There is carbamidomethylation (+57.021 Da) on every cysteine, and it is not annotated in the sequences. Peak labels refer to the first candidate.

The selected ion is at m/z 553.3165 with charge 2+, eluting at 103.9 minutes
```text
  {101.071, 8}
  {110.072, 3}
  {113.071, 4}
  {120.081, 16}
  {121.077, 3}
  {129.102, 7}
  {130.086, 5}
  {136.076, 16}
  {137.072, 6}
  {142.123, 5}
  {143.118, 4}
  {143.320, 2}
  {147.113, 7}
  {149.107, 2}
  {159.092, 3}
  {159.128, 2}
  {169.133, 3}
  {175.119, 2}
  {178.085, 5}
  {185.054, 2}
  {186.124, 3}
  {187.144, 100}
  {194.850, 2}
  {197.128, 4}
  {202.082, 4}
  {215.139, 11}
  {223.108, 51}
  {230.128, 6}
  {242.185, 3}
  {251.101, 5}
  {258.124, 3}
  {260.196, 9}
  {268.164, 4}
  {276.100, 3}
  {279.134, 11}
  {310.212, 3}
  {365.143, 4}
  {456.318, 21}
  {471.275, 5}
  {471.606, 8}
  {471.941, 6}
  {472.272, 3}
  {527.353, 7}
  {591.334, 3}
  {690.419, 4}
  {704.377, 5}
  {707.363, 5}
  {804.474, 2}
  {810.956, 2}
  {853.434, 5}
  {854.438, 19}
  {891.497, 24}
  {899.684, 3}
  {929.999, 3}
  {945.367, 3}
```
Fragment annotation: [(187.144, "a2"), (891.497, "y8"), (456.318, "y4"), (136.076, "immonium Y"), (215.139, "b2"), (260.196, "y2"), (129.102, "y1-H2O"), (147.113, "y1"), (527.353, "y5"), (130.086, "y1-NH3"), (690.419, "y6"), (197.128, "b2-H2O"), (202.082, "internal-SN"), (365.143, "internal-SNY"), (268.164, "internal-APV"), (310.212, "internal-PVL"), (242.185, "y2-H2O")]
Best match: TISNYAPVLK (confidence 99%)
Elemental formula: C51H84N12O15; Monoisotopic mass: 1104.6179 Da; Explained intensity: 51%; Cleavages seen: 6 of 9; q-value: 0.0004

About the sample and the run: The sample comes from Physcomitrium patens. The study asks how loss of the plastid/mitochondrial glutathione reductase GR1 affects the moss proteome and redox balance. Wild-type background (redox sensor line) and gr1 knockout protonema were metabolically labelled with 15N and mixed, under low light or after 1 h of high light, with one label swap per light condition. 15N metabolic labelling of protonema, mill homogenisation, SDS extraction, FASP tryptic digestion; nanoLC C18 50 cm gradient on Q Exactive Plus, positive mode, top-12 HCD data-dependent acquisition. The sample: material: protonema; treatment: high light; time: 1 h; mixed genotypes: wild type background (plastid roGFP2 sensor line) and gr1 knockout. Proteins were cut into peptides with trypsin. Fragment ions were generated by HCD.